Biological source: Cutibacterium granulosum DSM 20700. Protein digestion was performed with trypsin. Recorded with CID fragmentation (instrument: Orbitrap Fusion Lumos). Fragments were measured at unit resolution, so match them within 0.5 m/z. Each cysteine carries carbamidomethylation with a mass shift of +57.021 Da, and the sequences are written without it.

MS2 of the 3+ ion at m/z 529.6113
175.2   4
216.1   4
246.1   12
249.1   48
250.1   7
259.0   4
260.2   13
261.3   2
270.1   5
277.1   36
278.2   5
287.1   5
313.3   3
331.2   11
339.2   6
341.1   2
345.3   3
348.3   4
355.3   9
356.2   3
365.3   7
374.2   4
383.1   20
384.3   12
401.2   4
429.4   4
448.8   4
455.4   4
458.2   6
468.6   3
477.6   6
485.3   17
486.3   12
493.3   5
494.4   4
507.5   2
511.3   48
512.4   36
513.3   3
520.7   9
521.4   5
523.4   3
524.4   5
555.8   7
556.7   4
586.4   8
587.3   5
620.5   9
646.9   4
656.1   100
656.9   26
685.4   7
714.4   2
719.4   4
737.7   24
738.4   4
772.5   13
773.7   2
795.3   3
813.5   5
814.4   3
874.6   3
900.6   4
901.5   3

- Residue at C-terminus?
  The residue is arginine (R).

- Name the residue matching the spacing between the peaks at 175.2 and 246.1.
  The two peaks differ by 70.9; this matches alanine (A), residue mass 71.0.

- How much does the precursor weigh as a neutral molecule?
  The calculation (m/z − 1.00728) × 3 returns 1585.812 Da.

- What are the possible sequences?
  IYAESLIDADHLAR
Est. probability: 99%

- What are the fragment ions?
  m/z 175.2: y1
m/z 246.1: y2
m/z 249.1: a2
m/z 277.1: b2
m/z 348.3: b3
m/z 555.8: y10²⁺
m/z 620.5: y11²⁺
m/z 656.1: y12²⁺
m/z 737.7: y13²⁺
m/z 772.5: b7-H2O
m/z 773.7: b7-H2O M+1

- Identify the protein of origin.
  Phosphoglucomutase (H641_01883, U1F238), residues 515 to 528 (shared; other genes: 1).